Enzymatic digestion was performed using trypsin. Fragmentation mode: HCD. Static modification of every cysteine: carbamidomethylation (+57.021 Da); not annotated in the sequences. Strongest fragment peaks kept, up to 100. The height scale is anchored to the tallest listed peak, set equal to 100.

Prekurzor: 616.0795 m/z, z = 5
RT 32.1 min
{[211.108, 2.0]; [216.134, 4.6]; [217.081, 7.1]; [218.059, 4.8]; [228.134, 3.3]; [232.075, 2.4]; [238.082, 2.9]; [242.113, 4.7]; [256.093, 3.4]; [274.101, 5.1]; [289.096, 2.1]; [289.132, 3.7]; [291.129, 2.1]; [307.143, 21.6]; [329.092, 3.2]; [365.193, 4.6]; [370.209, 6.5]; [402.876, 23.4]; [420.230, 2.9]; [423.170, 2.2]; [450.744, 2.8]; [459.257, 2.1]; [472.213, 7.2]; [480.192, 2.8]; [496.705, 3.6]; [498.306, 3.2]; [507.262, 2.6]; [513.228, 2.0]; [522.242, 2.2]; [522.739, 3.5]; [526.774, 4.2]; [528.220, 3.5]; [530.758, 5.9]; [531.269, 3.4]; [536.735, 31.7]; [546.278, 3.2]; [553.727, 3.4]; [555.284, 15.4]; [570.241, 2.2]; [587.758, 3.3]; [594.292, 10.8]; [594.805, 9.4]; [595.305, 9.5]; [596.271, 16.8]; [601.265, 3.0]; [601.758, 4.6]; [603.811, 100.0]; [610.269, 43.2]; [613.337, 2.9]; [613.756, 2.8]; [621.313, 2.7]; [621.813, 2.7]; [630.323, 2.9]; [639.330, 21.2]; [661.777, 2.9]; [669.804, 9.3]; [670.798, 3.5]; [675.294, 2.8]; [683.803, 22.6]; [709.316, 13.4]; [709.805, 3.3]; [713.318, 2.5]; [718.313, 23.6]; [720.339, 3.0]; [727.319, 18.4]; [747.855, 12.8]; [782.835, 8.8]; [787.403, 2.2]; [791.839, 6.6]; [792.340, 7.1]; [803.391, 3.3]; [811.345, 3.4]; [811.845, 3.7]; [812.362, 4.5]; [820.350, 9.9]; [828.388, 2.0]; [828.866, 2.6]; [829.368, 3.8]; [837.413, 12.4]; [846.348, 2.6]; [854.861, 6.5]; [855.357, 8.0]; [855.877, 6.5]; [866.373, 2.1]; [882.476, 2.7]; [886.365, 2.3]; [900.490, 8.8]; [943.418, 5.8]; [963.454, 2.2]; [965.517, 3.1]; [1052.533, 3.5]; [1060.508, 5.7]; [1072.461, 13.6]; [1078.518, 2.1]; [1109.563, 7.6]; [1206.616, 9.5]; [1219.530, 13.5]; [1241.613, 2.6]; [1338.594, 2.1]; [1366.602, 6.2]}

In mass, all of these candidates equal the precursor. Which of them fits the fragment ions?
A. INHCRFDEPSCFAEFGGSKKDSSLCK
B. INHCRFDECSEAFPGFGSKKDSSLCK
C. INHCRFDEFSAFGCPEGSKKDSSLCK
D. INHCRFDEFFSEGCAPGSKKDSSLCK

D
Compare the matched b and y ions: 18 for A, 18 for B, 20 for C and 30 for D.

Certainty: confident
Matched peaks:
  211.11 b(2)-NH3
  216.13 SK internal
  217.08 SE internal
  218.06 GC internal
  228.13 b(2)
  232.08 CA internal
  242.11 PGS internal
  256.09 SEG-H2O internal
  274.10 SEG internal
  289.10 GCA internal
  289.13 y(5)-NH3 2+
  307.14 y(2)
  365.19 b(3)
  370.21 PGSK internal
  402.88 y(11) 3+
  420.23 y(3)
  459.26 SKKD internal
  472.21 b(7) 2+
  498.31 PGSKK internal
  507.26 y(4)
  526.77 y(9) 2+
  536.74 b(8) 2+
  546.28 y(10)-H2O 2+
  555.28 y(10) 2+
  594.29 y(5)
  594.81 y(11)-H2O 2+
  595.31 y(11)-H2O 2+ isotope
  601.27 b(9)-H2O 2+
  601.76 b(9)-NH3 2+
  603.81 y(11) 2+
  610.27 b(9) 2+
  630.32 y(12)-H2O 2+
  639.33 y(12) 2+
  675.29 b(10)-NH3 2+
  683.80 b(10) 2+
  709.32 y(6)
  718.31 b(11)-H2O 2+
  727.32 b(11) 2+
  747.86 y(14) 2+
  782.84 b(12)-H2O 2+
  791.84 b(12) 2+
  792.34 b(12) 2+ isotope
  811.35 b(13)-H2O 2+
  811.85 b(13)-NH3 2+
  820.35 b(13) 2+
  828.39 b(6)
  837.41 y(7)
  943.42 b(7)
  965.52 y(8)
  1052.53 y(9)
  1072.46 b(8)
  1109.56 y(10)
  1206.62 y(11)
  1219.53 b(9)
  1366.60 b(10)